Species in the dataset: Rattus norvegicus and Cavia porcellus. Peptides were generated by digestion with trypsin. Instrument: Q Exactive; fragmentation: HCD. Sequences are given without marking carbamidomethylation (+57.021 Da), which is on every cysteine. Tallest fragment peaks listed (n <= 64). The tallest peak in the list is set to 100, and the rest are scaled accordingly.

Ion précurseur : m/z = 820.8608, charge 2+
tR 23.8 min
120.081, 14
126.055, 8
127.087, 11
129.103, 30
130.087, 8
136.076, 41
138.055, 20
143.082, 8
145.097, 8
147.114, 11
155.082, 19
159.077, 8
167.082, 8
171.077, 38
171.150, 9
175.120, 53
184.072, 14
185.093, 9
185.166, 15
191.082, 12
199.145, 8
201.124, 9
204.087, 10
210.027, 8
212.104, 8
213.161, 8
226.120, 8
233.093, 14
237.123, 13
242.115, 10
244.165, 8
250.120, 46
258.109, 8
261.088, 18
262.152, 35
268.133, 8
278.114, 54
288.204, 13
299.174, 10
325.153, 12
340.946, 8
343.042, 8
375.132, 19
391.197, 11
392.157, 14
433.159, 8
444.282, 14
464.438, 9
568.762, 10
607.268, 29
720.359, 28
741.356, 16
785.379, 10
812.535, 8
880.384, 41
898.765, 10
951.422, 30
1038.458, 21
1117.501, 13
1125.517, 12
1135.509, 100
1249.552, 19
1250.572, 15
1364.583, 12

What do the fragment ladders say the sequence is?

From precursor m/z 820.8608 and charge 2+, the neutral mass comes to 1639.707 Da.

Start at 19.018 (water plus a proton) and follow the y series from the C-terminus:
y1 175.120: +156.102 = R
y2 262.152: +87.032 = S
y3 391.197: +129.045 = E
y5 607.268: +216.071 = tentatively D + T, or E + S, order unknown
y6 720.359: +113.091 = L/I
y7 880.384: +160.025 = C(+57.02)
y8 951.422: +71.038 = A
y9 1038.458: +87.036 = S
y10 1135.509: +97.051 = P
y11 1249.552: +114.043 = N
From the last y ion to the whole peptide (MH+): 391.16 = a stretch that the mass alone does not identify

The b ions, taken from the N-terminus, build up from a proton (1.007):
b2 278.114: +277.107 = tentatively N + Y, order unknown
b3 392.157: +114.043 = N

Combined: [277.107 Da]NNPSACL[216.071 Da]ESR. These steps give only the mass of each gap. L stands for leucine or isoleucine, which have the same mass.

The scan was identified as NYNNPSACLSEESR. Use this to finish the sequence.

The gap of 277.107 is NY, calculated 277.106.
The gap of 216.071 is SE, calculated 216.075.
The whole peptide comes to 1639.690 Da, against 1639.707 measured.

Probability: 99%
Explained peaks:
136.076 → immonium Y
159.077 → internal-SA
167.082 → internal-PS-H2O
175.120 → y1
185.093 → internal-PS
201.124 → internal-LS
212.104 → internal-NP
250.120 → a2
261.088 → b2-NH3
262.152 → y2
278.114 → b2
375.132 → b3-NH3
391.197 → y3
392.157 → b3
433.159 → internal-SEES
607.268 → y5
720.359 → y6
880.384 → y7
951.422 → y8
1038.458 → y9
1117.501 → y10-H2O
1135.509 → y10
1249.552 → y11